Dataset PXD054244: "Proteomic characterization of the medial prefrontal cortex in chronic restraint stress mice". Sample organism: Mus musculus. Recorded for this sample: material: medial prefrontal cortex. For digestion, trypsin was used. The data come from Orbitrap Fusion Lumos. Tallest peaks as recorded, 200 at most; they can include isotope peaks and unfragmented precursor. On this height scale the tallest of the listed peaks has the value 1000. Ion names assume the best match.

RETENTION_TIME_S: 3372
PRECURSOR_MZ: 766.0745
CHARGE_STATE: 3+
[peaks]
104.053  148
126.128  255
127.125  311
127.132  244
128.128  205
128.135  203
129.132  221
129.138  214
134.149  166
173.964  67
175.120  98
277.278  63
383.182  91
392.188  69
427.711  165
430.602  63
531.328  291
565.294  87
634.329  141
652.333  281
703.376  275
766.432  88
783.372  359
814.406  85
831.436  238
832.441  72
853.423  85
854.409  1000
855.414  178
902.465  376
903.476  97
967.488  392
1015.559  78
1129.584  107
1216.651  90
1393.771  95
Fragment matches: [(175.120, "y1 +R"), (531.328, "y5"), (703.376, "y7 +GD"), (831.436, "y8 +Q"), (902.465, "y9 +A"), (1015.559, "y10 +L"), (565.294, "b2 +[TMTpro]-EM"), (652.333, "b3 +S"), (783.372, "b4 +M"), (854.409, "b5 +A"), (967.488, "b6 +L"), (814.406, "y8-17"), (634.329, "b3-18"), (104.053, "M immonium"), (126.128, "tag reporter"), (127.125, "tag reporter"), (127.132, "tag reporter"), (128.128, "tag reporter"), (128.135, "tag reporter"), (129.132, "tag reporter"), (129.138, "tag reporter"), (134.149, "tag reporter"), (832.441, "y8 iso1"), (855.414, "b5 iso1"), (903.476, "y9 iso1")]
Leading candidate: [TMTpro]-EMSMALLSNLAQGDTLAAR (99%)
Molecular formula: C90[13C]7H167N25[15N]2O32S2; Calculated mass: 2295.1887 Da; Share of listed intensity explained: 86%; Backbone bonds with an ion: 11 of 18; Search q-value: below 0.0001; Protein: AT-rich interactive domain-containing protein 1B (Arid1b, E9Q4N7); Position in protein: 2186-2204; Residues the ladder does not order: E1-M2, L7-N9, G13-D14, T15-A18